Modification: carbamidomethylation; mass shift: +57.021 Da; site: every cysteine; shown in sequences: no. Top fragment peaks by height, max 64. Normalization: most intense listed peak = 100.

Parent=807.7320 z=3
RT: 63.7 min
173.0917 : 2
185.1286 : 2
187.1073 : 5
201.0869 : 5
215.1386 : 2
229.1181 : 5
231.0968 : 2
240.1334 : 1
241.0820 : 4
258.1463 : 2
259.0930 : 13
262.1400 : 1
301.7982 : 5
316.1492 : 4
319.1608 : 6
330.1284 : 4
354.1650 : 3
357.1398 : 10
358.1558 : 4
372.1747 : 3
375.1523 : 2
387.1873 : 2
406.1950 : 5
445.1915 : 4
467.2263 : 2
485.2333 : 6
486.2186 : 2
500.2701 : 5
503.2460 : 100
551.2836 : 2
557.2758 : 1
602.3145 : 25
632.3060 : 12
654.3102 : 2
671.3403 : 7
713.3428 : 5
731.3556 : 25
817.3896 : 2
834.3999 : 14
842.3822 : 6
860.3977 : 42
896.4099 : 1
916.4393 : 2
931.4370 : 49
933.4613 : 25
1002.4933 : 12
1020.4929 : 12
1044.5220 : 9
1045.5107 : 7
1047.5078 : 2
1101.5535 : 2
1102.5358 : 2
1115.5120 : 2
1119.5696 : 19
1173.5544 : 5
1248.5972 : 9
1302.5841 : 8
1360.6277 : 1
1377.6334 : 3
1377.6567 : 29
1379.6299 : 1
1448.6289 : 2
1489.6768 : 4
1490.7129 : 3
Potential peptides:
* KEEIGNYVSVEELAEEVPSGDK | fairly high
Modified residues: none
Chemical formula: C104H165N25O41
Theoretical neutral mass: 2420.1595 Da
Intensity explained: 89%
Precursor neutral mass: 2420.174 Da
Residues whose order the peaks leave open: K1-E2, G5-N6, D21-K22
Peak assignments:
m/z 503.25: y5
m/z 931.44: y9
m/z 860.40: y8
m/z 1377.66: b12
m/z 731.36: y7
m/z 933.46: b8
m/z 602.31: y6
m/z 1119.57: b10
m/z 834.40: b7
m/z 259.09: internal EE
m/z 1020.49: b9
m/z 1002.49: b9-18
m/z 357.14: internal PSGD
m/z 1044.52: y10
m/z 1248.60: b11
m/z 671.34: b6
m/z 485.23: y5-18
m/z 319.16: y3
m/z 842.38: y8-18
m/z 201.09: internal AE
m/z 187.11: internal VS
m/z 1173.55: y11
m/z 713.34: y7-18
m/z 406.20: y4
m/z 500.27: b4
m/z 229.12: internal VE
m/z 316.15: internal SVE
m/z 330.13: internal AEE
m/z 241.08: internal EE-18
m/z 445.19: internal SVEE
m/z 354.17: internal EEI-18
m/z 372.17: internal EEI
m/z 387.19: b3
m/z 1102.54: b10-17
m/z 173.09: internal AE-28
m/z 486.22: y5-17
m/z 185.13: internal LA
m/z 1101.55: b10-18
m/z 916.44: b8-17
m/z 654.31: b6-17
m/z 231.10: internal EE-28
m/z 258.15: b2
m/z 551.28: b10-18(2+)
m/z 240.13: b2-18
m/z 262.14: y2
m/z 1360.63: b12-17

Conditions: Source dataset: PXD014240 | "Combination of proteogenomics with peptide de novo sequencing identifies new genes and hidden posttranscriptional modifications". The biological material was derived from Sordaria macrospora. Recorded for this sample: strain: R19027 (wild type); genotype: wild type; genome: PRJNA391581; material: mycelium; time: 7 days; medium: BMM liquid medium; method: trypsin digestion, pH 8. Digestion of the proteins employed trypsin.